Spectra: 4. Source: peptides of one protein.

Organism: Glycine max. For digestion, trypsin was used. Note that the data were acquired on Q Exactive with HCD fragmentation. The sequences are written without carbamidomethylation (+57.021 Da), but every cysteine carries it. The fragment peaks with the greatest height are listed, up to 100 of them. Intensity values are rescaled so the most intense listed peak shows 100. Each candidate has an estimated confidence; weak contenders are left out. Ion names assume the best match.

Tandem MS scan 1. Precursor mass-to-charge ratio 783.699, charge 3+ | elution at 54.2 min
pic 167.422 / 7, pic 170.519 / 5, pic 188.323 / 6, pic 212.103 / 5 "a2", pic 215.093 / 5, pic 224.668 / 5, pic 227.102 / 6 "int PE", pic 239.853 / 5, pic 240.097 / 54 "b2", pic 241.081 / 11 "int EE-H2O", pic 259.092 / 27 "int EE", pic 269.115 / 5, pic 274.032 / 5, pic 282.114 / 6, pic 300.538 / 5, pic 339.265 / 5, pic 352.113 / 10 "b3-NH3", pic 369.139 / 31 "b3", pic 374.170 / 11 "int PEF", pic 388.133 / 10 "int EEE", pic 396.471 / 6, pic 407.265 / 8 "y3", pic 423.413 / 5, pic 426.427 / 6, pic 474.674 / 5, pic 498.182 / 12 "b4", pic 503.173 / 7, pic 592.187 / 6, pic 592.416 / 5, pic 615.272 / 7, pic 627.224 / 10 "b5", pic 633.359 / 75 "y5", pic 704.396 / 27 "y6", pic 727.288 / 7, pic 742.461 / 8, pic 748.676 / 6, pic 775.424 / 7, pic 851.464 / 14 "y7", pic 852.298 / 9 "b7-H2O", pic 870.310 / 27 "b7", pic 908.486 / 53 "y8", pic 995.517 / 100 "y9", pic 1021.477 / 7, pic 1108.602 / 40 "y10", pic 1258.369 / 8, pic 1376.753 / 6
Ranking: {"[-17.0265]-QQEEENEGSNILSGFAPEFLK": "99%"}

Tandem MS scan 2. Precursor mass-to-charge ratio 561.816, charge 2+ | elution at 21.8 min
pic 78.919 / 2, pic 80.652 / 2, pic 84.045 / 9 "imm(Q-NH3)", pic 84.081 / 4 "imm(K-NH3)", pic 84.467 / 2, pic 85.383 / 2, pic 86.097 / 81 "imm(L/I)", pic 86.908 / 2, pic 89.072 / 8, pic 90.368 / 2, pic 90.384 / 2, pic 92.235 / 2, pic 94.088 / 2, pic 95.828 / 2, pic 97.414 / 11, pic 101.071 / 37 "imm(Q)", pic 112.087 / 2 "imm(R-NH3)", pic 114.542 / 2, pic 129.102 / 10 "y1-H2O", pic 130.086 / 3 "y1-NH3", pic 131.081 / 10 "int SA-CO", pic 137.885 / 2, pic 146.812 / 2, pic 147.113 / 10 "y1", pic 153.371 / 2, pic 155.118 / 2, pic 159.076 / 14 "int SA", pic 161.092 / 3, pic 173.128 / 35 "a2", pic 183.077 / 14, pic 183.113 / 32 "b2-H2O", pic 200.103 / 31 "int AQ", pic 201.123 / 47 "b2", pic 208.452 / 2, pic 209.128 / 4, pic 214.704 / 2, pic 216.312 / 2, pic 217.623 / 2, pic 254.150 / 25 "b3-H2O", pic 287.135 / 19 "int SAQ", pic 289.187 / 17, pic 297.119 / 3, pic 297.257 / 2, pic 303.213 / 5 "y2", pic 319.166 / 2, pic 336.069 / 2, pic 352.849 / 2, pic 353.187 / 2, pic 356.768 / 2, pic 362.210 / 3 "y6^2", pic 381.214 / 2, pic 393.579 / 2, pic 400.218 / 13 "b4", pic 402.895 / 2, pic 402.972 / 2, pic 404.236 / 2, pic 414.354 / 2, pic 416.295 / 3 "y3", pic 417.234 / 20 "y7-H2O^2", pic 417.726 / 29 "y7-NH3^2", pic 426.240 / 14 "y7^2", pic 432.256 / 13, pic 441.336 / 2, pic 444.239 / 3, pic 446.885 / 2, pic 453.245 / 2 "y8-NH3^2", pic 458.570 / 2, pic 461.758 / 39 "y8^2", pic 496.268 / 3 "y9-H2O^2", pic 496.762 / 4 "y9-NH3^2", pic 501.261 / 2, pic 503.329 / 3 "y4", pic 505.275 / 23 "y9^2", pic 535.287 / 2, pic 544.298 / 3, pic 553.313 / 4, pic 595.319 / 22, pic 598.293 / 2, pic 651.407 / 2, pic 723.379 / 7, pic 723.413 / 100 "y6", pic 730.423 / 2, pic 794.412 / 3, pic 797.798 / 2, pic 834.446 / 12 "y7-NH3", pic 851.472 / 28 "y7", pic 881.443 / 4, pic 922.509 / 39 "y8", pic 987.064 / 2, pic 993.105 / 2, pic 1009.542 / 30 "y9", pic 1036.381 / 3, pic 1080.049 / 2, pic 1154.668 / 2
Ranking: {"LSAQYGSLRK": "99%"}

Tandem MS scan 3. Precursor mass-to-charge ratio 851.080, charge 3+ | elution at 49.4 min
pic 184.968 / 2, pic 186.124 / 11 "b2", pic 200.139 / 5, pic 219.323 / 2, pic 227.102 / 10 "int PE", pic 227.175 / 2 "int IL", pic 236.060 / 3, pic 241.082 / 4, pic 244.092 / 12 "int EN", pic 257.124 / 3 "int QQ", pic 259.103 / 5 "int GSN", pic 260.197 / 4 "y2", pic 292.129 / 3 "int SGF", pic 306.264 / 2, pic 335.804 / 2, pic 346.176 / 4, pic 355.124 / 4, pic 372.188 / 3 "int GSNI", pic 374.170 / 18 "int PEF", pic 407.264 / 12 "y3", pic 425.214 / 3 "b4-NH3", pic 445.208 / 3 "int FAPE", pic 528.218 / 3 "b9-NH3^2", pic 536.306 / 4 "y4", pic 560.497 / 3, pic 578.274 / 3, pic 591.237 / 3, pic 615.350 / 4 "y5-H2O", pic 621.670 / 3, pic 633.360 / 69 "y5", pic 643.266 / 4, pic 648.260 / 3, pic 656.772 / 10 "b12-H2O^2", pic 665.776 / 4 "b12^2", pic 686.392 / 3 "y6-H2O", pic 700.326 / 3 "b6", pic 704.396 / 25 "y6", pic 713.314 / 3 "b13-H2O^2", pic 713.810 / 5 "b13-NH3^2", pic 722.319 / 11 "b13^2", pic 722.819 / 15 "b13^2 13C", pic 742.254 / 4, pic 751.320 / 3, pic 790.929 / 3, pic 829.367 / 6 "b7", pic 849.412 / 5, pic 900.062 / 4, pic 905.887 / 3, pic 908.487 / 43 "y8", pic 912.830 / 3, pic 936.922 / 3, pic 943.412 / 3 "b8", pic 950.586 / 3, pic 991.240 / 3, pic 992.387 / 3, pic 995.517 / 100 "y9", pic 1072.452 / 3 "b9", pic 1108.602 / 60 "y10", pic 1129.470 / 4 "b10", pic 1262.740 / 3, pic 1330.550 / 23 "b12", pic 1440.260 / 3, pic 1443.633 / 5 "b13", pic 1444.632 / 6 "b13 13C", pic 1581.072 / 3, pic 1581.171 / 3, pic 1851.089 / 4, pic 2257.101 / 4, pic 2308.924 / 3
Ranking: {"GKQQEEENEGSNILSGFAPEFLK": "99%"}

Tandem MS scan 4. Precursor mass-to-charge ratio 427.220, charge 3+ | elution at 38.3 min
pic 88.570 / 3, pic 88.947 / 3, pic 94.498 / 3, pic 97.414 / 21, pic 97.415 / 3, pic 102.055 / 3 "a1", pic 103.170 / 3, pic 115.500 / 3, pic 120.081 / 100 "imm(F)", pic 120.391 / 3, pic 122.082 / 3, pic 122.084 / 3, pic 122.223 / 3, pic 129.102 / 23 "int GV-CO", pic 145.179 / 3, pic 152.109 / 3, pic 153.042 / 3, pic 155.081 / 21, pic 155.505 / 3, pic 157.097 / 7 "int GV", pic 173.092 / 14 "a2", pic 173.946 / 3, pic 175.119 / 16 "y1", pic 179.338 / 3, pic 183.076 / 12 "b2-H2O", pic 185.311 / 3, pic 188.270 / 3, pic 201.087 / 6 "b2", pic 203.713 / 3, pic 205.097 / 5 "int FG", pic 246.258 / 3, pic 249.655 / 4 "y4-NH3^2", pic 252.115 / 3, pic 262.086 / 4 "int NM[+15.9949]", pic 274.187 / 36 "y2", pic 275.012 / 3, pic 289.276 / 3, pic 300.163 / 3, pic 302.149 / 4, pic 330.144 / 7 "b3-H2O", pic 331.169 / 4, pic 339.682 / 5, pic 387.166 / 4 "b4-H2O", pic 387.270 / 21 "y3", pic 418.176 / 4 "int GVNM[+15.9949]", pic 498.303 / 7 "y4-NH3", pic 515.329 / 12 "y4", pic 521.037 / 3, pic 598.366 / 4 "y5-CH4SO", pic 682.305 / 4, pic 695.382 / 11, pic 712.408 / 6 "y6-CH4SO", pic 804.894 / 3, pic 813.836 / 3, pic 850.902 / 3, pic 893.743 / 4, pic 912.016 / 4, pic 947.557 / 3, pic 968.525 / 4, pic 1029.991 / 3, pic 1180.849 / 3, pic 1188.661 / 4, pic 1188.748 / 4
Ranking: {"EAFGVNM[+15.9949]QIVR": "99%"}

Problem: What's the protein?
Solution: Glycinin G2 (GY2, P04405).

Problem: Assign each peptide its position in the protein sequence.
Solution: GKQQEEENEGSNILSGFAPEFLK (205-227), QQEEENEGSNILSGFAPEFLK (207-227), EAFGVNMQIVR (228-238), LSAQYGSLRK (347-356).

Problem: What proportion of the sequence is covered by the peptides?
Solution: Covered: 44 of 485 residues = 9%.